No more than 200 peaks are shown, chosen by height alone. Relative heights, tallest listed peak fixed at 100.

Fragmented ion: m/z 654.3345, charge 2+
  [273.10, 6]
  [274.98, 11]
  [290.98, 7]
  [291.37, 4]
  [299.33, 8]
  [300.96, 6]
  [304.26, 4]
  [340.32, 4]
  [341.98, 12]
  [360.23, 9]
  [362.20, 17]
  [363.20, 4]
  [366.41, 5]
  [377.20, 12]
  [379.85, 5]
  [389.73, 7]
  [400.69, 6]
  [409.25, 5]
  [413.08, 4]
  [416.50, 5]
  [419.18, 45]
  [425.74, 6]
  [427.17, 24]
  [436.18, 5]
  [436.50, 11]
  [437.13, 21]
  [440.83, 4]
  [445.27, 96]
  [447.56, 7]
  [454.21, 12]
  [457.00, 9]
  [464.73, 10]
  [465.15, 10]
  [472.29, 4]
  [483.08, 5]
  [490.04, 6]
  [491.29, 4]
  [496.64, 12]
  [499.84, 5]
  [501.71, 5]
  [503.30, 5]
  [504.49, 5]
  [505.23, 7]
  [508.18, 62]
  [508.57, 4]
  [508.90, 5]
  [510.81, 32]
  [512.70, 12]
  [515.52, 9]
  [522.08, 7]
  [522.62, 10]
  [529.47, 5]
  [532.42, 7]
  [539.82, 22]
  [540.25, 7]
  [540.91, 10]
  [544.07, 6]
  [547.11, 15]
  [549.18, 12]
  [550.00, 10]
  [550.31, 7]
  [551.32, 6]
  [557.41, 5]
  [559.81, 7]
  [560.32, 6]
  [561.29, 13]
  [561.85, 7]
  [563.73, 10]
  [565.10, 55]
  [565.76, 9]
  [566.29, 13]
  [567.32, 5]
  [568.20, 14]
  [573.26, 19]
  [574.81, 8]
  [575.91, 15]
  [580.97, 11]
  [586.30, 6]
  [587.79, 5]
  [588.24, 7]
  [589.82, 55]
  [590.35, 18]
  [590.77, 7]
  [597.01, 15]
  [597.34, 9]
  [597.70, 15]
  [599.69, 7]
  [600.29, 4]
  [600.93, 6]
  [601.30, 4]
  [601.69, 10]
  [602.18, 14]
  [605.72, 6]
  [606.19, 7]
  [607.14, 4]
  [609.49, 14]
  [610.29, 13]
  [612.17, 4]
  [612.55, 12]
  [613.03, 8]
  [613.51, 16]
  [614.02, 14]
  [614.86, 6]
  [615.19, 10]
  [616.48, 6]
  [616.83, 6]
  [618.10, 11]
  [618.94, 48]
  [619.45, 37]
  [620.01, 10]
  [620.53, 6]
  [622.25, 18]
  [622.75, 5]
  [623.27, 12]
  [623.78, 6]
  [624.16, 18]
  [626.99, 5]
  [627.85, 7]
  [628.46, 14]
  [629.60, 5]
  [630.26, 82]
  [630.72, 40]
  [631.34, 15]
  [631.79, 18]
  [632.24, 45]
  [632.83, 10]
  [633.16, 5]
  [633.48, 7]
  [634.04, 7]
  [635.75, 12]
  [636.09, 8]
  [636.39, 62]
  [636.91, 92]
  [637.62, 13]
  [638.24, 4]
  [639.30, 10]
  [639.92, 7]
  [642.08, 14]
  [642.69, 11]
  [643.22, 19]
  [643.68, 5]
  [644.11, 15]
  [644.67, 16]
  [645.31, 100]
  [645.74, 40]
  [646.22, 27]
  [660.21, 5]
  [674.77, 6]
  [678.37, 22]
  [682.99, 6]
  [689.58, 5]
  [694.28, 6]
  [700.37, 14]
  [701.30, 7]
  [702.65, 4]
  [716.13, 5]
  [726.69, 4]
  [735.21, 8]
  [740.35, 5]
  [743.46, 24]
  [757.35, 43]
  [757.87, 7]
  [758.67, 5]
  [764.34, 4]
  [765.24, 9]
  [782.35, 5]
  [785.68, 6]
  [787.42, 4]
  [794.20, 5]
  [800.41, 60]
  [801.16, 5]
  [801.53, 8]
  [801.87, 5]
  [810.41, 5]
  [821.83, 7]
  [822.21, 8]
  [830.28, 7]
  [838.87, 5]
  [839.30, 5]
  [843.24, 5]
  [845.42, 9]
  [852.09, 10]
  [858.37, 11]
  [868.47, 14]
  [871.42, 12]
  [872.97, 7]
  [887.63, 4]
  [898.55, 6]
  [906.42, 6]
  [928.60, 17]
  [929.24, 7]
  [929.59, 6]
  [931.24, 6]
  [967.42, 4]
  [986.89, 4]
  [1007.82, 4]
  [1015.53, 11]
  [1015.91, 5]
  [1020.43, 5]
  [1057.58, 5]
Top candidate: (ac)-SYSGAGLGKPGSGK
Est. probability: 99%
Modifications: acetylation on the N-terminus; Molecular formula: C56H90N16O20; Calculated monoisotopic mass: 1306.6517 Da; Precursor error: +2.1 ppm; Bond coverage: 9 of 13; Residues whose order the peaks leave open: P10-K14
Fragment annotation: 445.27 y5, 573.26 y6, 630.26 y7, 743.46 y8, 800.41 y9, 871.42 y10, 928.60 y11, 1015.53 y12, 589.82 y13++, 437.13 b4, 508.18 b5, 565.10 b6, 678.37 b7, 735.21 b8, 274.98 b2-H2O, 362.20 b3-H2O, 419.18 b4-H2O, 547.11 b6-H2O, 845.42 b9-H2O, 645.31 prec-H2O++, 363.20 b3-H2O 13C

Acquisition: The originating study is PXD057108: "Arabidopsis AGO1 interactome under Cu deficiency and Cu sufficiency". Organism of origin: Arabidopsis thaliana. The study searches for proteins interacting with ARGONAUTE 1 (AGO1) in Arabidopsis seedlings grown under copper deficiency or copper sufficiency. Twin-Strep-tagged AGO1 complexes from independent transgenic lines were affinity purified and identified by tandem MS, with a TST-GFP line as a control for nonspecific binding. The sample: strain: Col-0; material: seedlings; time: 12 days growth; extract: Strep-Tactin affinity purification of TST-AGO1 complexes. enzyme=trypsin. Instrument and fragmentation method: Orbitrap Fusion, CID. Fragment masses are of low resolution, good to about 0.5 m/z.